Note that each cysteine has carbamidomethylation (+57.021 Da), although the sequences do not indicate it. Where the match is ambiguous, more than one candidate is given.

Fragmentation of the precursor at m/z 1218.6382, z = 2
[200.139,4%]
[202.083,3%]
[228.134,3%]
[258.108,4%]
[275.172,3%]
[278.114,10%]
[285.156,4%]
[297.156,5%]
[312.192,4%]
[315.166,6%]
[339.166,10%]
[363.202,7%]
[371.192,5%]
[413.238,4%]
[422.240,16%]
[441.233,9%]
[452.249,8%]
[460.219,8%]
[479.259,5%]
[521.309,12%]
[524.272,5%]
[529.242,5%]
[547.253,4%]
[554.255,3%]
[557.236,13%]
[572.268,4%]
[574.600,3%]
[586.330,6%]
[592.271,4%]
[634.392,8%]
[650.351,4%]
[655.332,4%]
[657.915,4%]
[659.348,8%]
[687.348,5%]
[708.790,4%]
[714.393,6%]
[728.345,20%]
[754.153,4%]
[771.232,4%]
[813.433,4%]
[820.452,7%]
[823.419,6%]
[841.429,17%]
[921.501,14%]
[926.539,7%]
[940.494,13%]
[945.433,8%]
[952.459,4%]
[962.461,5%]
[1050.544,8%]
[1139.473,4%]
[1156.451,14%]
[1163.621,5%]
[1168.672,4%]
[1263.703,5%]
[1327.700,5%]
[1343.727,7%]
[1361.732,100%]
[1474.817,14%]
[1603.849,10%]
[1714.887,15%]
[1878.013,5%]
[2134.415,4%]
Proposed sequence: YGGINSIQEIPTLETGEIVFQK (99%)
Modifications: none; Chemical formula: C110H174N26O36; Theoretical neutral mass: 2435.2584 Da; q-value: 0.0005; From protein: Large ribosomal subunit protein bL31c (LOC112281585, A0A7I4DJV1); Measured neutral mass: 2435.262 Da
Labelled peaks:
m/z 1361.732: y12
m/z 422.240: y3
m/z 1714.887: y15-NH3
m/z 921.501: y8
m/z 1474.817: y13
m/z 521.309: y4
m/z 1603.849: y14
m/z 278.114: b3
m/z 441.233: int EIPT
m/z 634.392: y5
m/z 945.433: b9-NH3
m/z 1050.544: y9
m/z 820.452: y7
m/z 1343.727: y12-H2O
m/z 315.166: int INS
m/z 962.461: b9
m/z 687.348: b7-H2O
m/z 371.192: int IQE
m/z 297.156: int INS-H2O
m/z 1163.621: y10
m/z 312.192: int IPT
m/z 258.108: int QE
m/z 285.156: int GIN
m/z 200.139: int IN-CO
m/z 592.271: b6
m/z 228.134: int IN
m/z 275.172: y2
m/z 202.083: int NS

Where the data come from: The study examines the role of acylamino acid-releasing enzymes (AARE), proteases acting on oxidized proteins, in plant ageing in the moss Physcomitrella and in Arabidopsis. Proteomics here covers immunoprecipitations of Citrine-tagged PpAARE isoforms from Physcomitrella protonema to identify the tagged protein and its interaction partners, including other AARE isoforms. The peptides result from digestion with trypsin. For these measurements the instrument was Q Exactive.